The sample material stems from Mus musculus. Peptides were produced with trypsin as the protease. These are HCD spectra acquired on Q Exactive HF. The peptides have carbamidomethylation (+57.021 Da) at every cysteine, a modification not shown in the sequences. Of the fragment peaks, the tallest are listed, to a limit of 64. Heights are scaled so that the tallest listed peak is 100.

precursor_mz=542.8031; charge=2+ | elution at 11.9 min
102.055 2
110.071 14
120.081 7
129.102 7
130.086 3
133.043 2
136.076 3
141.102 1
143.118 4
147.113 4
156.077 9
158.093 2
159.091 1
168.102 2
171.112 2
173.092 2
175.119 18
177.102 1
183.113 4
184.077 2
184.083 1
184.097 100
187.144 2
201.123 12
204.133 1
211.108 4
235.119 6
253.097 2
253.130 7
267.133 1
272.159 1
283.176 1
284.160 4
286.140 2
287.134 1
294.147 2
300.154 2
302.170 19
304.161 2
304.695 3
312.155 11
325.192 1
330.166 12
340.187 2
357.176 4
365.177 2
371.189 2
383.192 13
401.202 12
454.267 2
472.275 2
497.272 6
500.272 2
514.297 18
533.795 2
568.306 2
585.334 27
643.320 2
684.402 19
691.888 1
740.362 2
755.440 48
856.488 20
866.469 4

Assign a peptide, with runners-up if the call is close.
K[+100.0160]TAVAPIER
Reliability: 90%

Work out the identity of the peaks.
- imm E, 102.055
- int(AV-CO), 143.118
- y1-NH3, 158.093
- int(AV), 171.112
- int(TA), 173.092
- y1, 175.119
- a1, 201.123
- int(TAV), 272.159
- y2-NH3, 287.134
- a2, 302.170
- y2, 304.161
- b2-H2O, 312.155
- b2, 330.166
- int(PIE), 340.187
- b3-H2O, 383.192
- b3, 401.202
- a4, 472.275
- y4-NH3, 497.272
- b4, 500.272
- y4, 514.297
- prec-H2O²⁺, 533.795
- y5-NH3, 568.306
- y5, 585.334
- y6, 684.402
- y7, 755.440
- y8, 856.488